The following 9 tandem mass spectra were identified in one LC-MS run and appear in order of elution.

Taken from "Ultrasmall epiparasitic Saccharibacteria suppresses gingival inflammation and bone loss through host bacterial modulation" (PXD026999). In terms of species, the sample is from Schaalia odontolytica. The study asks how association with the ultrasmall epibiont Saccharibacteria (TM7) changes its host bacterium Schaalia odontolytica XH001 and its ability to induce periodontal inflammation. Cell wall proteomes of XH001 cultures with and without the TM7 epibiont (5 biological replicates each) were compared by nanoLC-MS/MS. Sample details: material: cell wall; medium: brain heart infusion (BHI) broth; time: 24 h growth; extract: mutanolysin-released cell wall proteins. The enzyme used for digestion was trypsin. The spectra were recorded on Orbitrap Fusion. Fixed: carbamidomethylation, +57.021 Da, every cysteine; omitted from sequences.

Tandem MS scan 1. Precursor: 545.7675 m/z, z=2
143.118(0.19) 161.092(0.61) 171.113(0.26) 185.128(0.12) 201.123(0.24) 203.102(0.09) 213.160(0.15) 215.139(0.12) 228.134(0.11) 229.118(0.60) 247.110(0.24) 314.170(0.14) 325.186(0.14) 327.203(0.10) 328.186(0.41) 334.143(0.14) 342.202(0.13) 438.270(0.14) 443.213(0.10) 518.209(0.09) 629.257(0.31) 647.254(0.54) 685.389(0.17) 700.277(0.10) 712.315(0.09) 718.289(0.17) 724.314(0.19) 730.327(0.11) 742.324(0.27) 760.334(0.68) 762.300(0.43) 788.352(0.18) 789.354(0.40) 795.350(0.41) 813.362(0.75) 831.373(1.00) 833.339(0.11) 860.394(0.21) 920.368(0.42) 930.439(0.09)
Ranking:
  TTDAEELAVAA	0.99
Mods: none; Chemical formula: C45H75N11O20; Precursor mass error: +1.3 ppm; Intensity explained: 41%; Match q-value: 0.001; Precursor neutral mass: 1089.520 Da
Matched peaks: y2 at 161.092; b2 at 203.102; ELA internal at 314.170; AEEL internal at 443.213; b5 at 518.209; b6 at 647.254; b7-18 at 742.324; b7 at 760.334; b8-18 at 813.362; b8 at 831.373; b9 at 930.439

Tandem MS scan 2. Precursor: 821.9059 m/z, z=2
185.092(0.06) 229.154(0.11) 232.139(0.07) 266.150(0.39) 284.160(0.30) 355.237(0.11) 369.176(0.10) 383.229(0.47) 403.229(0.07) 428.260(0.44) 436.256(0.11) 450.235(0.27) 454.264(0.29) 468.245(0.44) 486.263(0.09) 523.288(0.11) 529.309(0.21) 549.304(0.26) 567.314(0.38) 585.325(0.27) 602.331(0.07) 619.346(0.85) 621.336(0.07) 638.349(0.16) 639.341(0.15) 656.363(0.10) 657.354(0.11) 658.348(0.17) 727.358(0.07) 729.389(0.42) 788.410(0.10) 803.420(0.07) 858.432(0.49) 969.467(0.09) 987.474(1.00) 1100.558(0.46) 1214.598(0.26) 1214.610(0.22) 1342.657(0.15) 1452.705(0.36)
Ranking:
  ATQQNLEEAETPVGR	0.99
Mods: none; Chemical formula: C67H111N21O27; Precursor mass error: +0.9 ppm; Intensity explained: 41%; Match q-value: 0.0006; Precursor neutral mass: 1641.797 Da
Matched peaks: y2 at 232.139; y4 at 428.260; y5 at 529.309; y6 at 658.348; y7 at 729.389; y8 at 858.432; y9-18 at 969.467; y9 at 987.474; y10 at 1100.558; y11 at 1214.598; y12 at 1342.657; y13-18 at 1452.705

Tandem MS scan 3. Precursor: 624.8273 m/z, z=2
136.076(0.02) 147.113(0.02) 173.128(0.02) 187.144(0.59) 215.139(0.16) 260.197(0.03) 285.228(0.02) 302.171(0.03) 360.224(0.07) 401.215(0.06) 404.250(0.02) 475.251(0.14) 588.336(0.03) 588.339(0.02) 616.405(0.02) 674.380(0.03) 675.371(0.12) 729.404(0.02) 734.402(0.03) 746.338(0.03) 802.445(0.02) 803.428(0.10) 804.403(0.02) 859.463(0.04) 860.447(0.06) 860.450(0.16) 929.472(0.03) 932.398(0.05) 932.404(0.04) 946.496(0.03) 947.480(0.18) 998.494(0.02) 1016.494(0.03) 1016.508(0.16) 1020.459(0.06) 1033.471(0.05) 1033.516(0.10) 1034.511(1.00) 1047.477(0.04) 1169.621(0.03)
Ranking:
  TISSGGASIN(+0.98)NVK	0.98
Mods: deamidation on N10; Chemical formula: C51H89N15O21; Precursor mass error: +3.4 ppm; Intensity explained: 69%; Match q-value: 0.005; Precursor neutral mass: 1247.640 Da
Matched peaks: y1 at 147.113; a2 at 187.144; b2 at 215.139; b3 at 302.171; y3 at 360.224; y4 at 475.251; y5 at 588.336; y6 at 675.371; y8 at 803.428; y9 at 860.447; y10-18 at 929.472; y10 at 947.480; y11-18 at 1016.494; y11 at 1034.511

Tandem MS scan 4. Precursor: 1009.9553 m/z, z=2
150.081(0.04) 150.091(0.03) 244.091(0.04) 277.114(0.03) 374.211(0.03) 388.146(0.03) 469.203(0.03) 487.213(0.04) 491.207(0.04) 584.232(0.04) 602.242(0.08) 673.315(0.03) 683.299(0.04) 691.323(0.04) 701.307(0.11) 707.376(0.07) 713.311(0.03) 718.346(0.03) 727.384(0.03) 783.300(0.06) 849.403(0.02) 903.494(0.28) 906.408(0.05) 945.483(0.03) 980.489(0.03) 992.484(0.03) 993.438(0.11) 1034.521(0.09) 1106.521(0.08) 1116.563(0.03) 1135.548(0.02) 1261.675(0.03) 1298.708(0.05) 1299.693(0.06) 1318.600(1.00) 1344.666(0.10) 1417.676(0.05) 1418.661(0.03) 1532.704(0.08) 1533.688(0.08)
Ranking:
  GSDQVDVPDLSGMTQDQAR	0.99
Mods: none; Chemical formula: C80H131N25O34S; Precursor mass error: -2.5 ppm; Intensity explained: 60%; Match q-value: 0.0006; Precursor neutral mass: 2017.896 Da
Matched peaks: DQ internal at 244.091; y3 at 374.211; b4 at 388.146; b5-18 at 469.203; b5 at 487.213; b6-18 at 584.232; b6 at 602.242; a7 at 673.315; b7-18 at 683.299; b7 at 701.307; y6 at 718.346; y8 at 906.408; y9 at 993.438; y10 at 1106.521; y12 at 1318.600; y13 at 1417.676; y14 at 1532.704

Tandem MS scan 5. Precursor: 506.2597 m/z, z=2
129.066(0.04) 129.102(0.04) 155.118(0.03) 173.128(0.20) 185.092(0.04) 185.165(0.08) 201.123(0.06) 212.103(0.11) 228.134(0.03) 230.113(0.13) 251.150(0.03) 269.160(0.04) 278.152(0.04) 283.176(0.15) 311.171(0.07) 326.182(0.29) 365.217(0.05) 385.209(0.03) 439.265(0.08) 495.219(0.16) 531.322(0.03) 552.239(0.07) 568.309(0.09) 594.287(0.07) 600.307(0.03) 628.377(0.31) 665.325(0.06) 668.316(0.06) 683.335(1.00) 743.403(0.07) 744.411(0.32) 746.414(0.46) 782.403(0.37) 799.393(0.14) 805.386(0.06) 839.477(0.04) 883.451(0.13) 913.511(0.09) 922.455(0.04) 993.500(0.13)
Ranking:
  GATVDEIHGL	0.98
Mods: none; Chemical formula: C43H70N12O16; Precursor mass error: +1.6 ppm; Intensity explained: 55%; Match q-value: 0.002; Precursor neutral mass: 1010.505 Da
Matched peaks: b2 at 129.066; TV-28 internal at 173.128; TV internal at 201.123; b3-18 at 212.103; b3 at 230.113; IH internal at 251.150; b4-18 at 311.171; y3 at 326.182; y4 at 439.265; DEIH internal at 495.219; y5 at 568.309; y6-18 at 665.325; y6 at 683.335; y7 at 782.403; b8-18 at 805.386; y8 at 883.451

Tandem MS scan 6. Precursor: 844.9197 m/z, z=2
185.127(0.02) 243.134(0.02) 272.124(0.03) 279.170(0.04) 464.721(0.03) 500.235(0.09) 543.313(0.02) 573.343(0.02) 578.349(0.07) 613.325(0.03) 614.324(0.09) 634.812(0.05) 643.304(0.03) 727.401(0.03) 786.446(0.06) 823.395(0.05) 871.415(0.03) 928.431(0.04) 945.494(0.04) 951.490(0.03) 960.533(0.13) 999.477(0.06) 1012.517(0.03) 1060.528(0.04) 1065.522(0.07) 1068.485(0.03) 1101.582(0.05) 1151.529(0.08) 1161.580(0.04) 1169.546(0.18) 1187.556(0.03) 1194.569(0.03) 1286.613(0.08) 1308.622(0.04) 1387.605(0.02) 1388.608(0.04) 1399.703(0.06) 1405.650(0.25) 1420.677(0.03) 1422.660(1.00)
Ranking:
  AVLDETDSGLDVDALR	0.85
  another sequence or form	0.15
Mods: none; Chemical formula: C70H117N19O29; Precursor mass error: -1.0 ppm; Intensity explained: 14%; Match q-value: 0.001; Precursor neutral mass: 1687.825 Da
Matched peaks: y5 at 573.343; y9 at 945.494; y10 at 1060.528; y11 at 1161.580; y13-17 at 1388.608; y13 at 1405.650

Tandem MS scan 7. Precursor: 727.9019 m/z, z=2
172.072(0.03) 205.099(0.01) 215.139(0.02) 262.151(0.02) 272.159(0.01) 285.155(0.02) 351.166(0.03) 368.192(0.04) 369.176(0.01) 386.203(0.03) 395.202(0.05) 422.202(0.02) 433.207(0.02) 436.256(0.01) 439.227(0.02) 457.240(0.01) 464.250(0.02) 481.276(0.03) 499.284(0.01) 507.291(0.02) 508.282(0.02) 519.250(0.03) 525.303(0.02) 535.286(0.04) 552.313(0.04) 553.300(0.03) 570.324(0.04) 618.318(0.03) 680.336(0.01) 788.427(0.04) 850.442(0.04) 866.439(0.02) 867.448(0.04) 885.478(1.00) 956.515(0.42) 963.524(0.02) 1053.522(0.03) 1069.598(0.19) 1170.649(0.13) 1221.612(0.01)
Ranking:
  GNLTLAPGLVAGESR	0.99
Mods: none; Chemical formula: C62H107N19O21; Precursor mass error: +0.2 ppm; Intensity explained: 82%; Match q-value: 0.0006; Precursor neutral mass: 1453.789 Da
Matched peaks: b2 at 172.072; LT internal at 215.139; y2 at 262.151; b3 at 285.155; b4-18 at 368.192; b4-17 at 369.176; b4 at 386.203; b5-18 at 481.276; b5 at 499.284; y5 at 519.250; b6-18 at 552.313; b6-17 at 553.300; b6 at 570.324; y6 at 618.318; y8 at 788.427; y9 at 885.478; y10 at 956.515; y11 at 1069.598; y12 at 1170.649

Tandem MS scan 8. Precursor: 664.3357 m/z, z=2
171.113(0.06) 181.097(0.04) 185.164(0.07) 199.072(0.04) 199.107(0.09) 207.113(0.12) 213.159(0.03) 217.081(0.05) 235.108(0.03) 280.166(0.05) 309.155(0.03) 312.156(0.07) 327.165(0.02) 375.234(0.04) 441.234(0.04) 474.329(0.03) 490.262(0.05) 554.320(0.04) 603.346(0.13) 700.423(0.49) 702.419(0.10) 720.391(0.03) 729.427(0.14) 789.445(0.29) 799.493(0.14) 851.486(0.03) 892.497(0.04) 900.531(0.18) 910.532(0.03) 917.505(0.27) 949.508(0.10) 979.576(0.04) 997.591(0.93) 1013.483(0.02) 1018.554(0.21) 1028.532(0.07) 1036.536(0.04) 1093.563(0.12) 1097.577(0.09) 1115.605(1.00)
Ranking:
  SFGSGYGGNALLGK	0.90
Mods: none; Chemical formula: C59H90N16O19; Precursor mass error: +0.0 ppm; Intensity explained: 11%; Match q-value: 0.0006; Precursor neutral mass: 1326.657 Da
Matched peaks: a2 at 207.113; b2 at 235.108; y8 at 729.427; y9 at 892.497; y10 at 949.508; y11 at 1036.536; y12 at 1093.563

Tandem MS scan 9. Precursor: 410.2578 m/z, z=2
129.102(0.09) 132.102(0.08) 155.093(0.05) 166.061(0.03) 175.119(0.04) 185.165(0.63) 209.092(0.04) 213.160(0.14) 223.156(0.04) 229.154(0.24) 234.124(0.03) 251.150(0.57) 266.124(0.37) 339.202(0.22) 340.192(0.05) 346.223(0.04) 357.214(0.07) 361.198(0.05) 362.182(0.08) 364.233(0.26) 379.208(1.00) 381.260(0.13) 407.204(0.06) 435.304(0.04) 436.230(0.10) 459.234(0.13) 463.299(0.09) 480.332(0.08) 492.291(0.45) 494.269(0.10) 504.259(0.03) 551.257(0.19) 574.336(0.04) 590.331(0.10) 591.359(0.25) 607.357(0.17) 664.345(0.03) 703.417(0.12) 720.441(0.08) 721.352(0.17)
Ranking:
  VLLHQPL	0.99
Mods: none; Chemical formula: C39H66N10O9; Precursor mass error: -0.5 ppm; Intensity explained: 63%; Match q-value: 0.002; Precursor neutral mass: 818.501 Da
Matched peaks: y1 at 132.102; a2 at 185.165; b2 at 213.160; y2 at 229.154; y3-18 at 339.202; y3-17 at 340.192; y3 at 357.214; LLH internal at 364.233; LHQ internal at 379.208; b4 at 463.299; LLHQ internal at 492.291; y4 at 494.269; b5-17 at 574.336; y5-17 at 590.331; b5 at 591.359; y5 at 607.357; y6-17 at 703.417; y6 at 720.441